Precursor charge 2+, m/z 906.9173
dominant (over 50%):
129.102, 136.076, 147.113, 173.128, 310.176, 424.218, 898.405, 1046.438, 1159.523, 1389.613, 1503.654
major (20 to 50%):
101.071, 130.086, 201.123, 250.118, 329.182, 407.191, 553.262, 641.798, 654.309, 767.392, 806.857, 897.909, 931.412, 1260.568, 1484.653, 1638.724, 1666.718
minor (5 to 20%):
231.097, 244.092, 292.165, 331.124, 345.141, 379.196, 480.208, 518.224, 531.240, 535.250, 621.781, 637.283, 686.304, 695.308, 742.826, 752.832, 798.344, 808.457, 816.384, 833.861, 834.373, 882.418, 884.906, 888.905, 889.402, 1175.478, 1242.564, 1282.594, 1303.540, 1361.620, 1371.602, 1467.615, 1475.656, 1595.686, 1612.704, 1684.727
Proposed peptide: SIQSDERDDITENYK
Estimated confidence: 0.99
Modifications: none
Share of listed intensity explained: 92%
Cleavages seen: 11 of 14
Taxon: Homo sapiens
Marked peaks:
* 147.11 = y1
* 310.18 = y2
* 424.22 = y3
* 553.26 = y4
* 654.31 = y5
* 767.39 = y6
* 882.42 = y7
* 1282.59 = y10
* 641.80 = y10 2+
* 1484.65 = y12
* 742.83 = y12 2+
* 1612.70 = y13
* 806.86 = y13 2+
* 201.12 = b2
* 329.18 = b3
* 531.24 = b5
* 816.38 = b7
* 931.41 = b8
* 1046.44 = b9
* 1159.52 = b10
* 1260.57 = b11
* 1389.61 = b12
* 695.31 = b12 2+
* 1503.65 = b13
* 1666.72 = b14
* 833.86 = b14 2+
* 129.10 = y1-H2O
* 130.09 = y1-NH3
* 292.17 = y2-H2O
* 407.19 = y3-NH3
* 535.25 = y4-H2O
* 637.28 = y5-NH3
* 1467.62 = y12-NH3
* 1595.69 = y13-NH3
* 798.34 = y13-NH3 2+
* 1242.56 = b11-H2O
* 621.78 = b11-H2O 2+
* 1371.60 = b12-H2O
* 686.30 = b12-H2O 2+
* 173.13 = a2
* 1361.62 = a12
* 1475.66 = a13
* 1638.72 = a14
* 897.91 = precursor-H2O 2+
* 898.41 = precursor-NH3 2+
* 231.10 = int. TE
* 244.09 = int. EN
* 331.12 = int. QSD
* 345.14 = int. TEN
* 101.07 = Imm-Q
* 136.08 = Imm-Y

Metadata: The material is from Homo sapiens. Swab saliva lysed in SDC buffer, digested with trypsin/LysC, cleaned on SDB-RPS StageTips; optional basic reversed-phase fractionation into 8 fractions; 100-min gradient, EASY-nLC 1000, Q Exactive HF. The sample: material: saliva; clinical group: healthy; fraction: 5. The protease used was trypsin. Fragmentation | HCD.